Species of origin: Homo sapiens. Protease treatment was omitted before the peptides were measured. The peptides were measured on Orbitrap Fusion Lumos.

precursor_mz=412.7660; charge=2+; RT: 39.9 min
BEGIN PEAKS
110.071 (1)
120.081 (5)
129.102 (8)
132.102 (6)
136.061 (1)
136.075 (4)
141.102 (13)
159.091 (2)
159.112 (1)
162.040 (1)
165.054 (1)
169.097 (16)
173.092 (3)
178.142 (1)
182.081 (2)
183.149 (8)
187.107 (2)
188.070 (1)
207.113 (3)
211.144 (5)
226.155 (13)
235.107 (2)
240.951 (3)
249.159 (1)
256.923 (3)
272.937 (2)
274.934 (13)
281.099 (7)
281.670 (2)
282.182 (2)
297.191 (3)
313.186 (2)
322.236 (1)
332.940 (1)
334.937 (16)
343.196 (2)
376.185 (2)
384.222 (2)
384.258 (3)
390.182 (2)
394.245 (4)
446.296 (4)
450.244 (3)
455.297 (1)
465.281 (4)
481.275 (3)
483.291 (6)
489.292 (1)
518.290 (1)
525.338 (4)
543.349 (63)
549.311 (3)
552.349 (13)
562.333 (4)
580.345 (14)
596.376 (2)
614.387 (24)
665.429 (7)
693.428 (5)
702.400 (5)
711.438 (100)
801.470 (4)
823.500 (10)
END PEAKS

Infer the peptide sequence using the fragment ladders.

The precursor sits at m/z 412.7660 with charge 2+, so the neutral mass is 823.517 Da.

The y ions, taken from the C-terminus, build up from water plus a proton (19.018):
y1 132.102: +113.084 = L/I
y? 446.296: +314.194 = a gap that fits K + W (order open)
y? 543.349: +97.053 = P
y? 614.387: +71.038 = A
y? 711.438: +97.051 = P
Spacing between the final y ion and MH+: 113.09 = L/I

The b series is read from the N-terminus and starts from a proton (1.007):
b2 211.144: +210.137 = a gap that fits L/I + P (order open)
b3 282.182: +71.038 = A
b? 693.428: +411.246 = an unread stretch
Remainder from the last b ion to MH+ minus water: 113.09 = L/I

What the steps support is LPAP[gap 314.194]L; they leave the rest open. Mass does not tell L from I, so L stands for either.

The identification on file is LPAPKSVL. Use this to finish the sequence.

- KSV: calculated 314.195, observed 314.194
Peptide mass: 823.517 Da (calculated).

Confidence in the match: 0.98
Annotated peaks: 132.102: y1, 446.296: y4, 543.349: y5, 614.387: y6, 711.438: y7, 211.144: b2, 282.182: b3, 693.428: b7, 525.338: y5-H2O, 596.376: y6-H2O, 183.149: a2, 665.429: a7, 141.102: int PA-CO, 159.112: int SV-CO, 169.097: int PA, 187.107: int SV, 226.155: int PK, 297.191: int APK, 313.186: int PKS, 384.222: int APKS, 394.245: int PAPK, 481.275: int PAPKS, 580.345: int PAPKSV